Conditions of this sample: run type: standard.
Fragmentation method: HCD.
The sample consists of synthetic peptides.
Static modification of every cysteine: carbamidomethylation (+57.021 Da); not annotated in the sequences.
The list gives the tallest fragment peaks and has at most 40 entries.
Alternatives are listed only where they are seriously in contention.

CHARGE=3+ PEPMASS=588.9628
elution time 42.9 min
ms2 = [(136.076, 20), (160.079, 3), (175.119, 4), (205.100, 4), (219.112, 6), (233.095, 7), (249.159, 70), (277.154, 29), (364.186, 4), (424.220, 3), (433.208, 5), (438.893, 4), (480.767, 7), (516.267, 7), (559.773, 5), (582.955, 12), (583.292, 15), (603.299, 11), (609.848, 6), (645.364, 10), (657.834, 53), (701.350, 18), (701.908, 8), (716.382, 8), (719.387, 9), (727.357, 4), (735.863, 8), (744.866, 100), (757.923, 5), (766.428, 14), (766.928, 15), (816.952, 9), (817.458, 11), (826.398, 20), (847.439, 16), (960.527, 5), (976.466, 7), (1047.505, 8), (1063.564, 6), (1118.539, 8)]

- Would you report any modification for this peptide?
  Modifications to report: none.

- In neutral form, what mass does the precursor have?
  1763.867 Da, i.e. (m/z − 1.00728) × 3.

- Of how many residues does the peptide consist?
  It has 16 residues.

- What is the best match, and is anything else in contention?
  LYSSPVAAEMLSGHFR
Posterior probability: 99%

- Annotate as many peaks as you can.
  y1+ 175.119 | y4+ 516.267 | y5+ 603.299 | y6+ 716.382 | y7++ 424.220 | y8+ 976.466 | y9+ 1047.505 | y10+ 1118.539 | y10++ 559.773 | y12++ 657.834 | y13++ 701.350 | y14++ 744.866 | y15++ 826.398 | b2+ 277.154 | b3+ 364.186 | y14-H2O++ 735.863 | b4-H2O+ 433.208 | a2+ 249.159 | p-H2O+++ 582.955 | p-NH3+++ 583.292 | imm Y 136.076

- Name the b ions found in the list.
  b2 and b3.

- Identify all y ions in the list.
  y1, y4, y5, y6, y7, y8, y9, y10, y12, y13, y14 and y15.

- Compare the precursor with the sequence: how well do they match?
  Computed m/z 588.9628, giving 0.0 ppm error.